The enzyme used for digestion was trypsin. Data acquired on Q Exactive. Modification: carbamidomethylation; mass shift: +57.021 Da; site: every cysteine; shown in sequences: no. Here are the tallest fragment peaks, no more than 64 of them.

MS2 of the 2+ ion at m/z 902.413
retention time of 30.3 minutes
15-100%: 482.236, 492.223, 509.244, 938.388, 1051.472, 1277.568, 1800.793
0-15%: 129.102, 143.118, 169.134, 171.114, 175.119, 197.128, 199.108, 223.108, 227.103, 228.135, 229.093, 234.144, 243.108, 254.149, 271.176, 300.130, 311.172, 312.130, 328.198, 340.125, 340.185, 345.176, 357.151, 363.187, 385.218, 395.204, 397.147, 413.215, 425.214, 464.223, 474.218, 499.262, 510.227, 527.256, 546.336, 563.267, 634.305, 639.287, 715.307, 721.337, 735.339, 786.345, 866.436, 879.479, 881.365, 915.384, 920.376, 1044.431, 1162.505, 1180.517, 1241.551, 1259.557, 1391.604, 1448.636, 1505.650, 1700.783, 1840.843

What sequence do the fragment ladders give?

The neutral mass is 1802.811 Da for the 2+ precursor at m/z 902.413.

y ions, from the C-terminus, starting at water plus a proton (19.018):
y2 234.144: +215.126 = possibly K + S
y3 363.187: +129.043 = E
y5 563.267: +200.080 = possibly A + E
y6 634.305: +71.038 = A
y7 721.337: +87.032 = S
y8 881.365: +160.028 = C(+57.02)
y9 938.388: +57.023 = G
y10 1051.472: +113.084 = L/I
y11 1180.517: +129.045 = E
y12 1277.568: +97.051 = P
y13 1391.604: +114.036 = N
y14 1448.636: +57.032 = G
y15 1505.650: +57.014 = G
From: last y ion; to: whole peptide (MH+); difference: 298.17 = unidentified residues

Reading the b ions from the N-terminus, with a proton (1.007) as the start:
b2 171.114: +170.107 = possibly A + V, or G + L/I
b3 228.135: +57.021 = G
b ion 413.215: +185.080 = possibly A + N, or G + Q
b ion 527.256: +114.041 = N
b ion 866.436: +339.180 = unidentified residues
b ion 1241.551: +375.115 = unidentified residues

Between the cleavages of b 228.135 and y 1505.650, by the precursor mass: 71.04 = A

These steps get as far as <gap 170.107>GAGGNPELGCSA<gap 200.080>E<gap 215.126>, leaving the gaps open. Each L may be isoleucine.

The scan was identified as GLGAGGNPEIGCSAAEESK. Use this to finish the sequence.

170.107: GL, 170.106 by calculation
200.080: AE, 200.080 by calculation
215.126: SK, 215.127 by calculation
Peptide mass: 1802.810 Da (calculated).

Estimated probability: 99%
Explained peaks: y2 234.144, y3 363.187, y5 563.267, y6 634.305, y7 721.337, y8 881.365, y9 938.388, y10 1051.472, y11 1180.517, y12 1277.568, y12^2 639.287, y13 1391.604, y14 1448.636, y15 1505.650, b2 171.114, b3 228.135, b6 413.215, b7 527.256, b10 866.436, b14 1241.551, y1-18 129.102, y3-18 345.176, y4-18 474.218, y9-18 920.376, y11-18 1162.505, y12-18 1259.557, b6-18 395.204, b7-18 509.244, b7-17 510.227, b9-18 735.339, a2 143.118, a6 385.218, a7 499.262, PE-28 internal 199.108, PE internal 227.103, GGN internal 229.093, GAGG internal 243.108, AGGN internal 300.130, PEI internal 340.185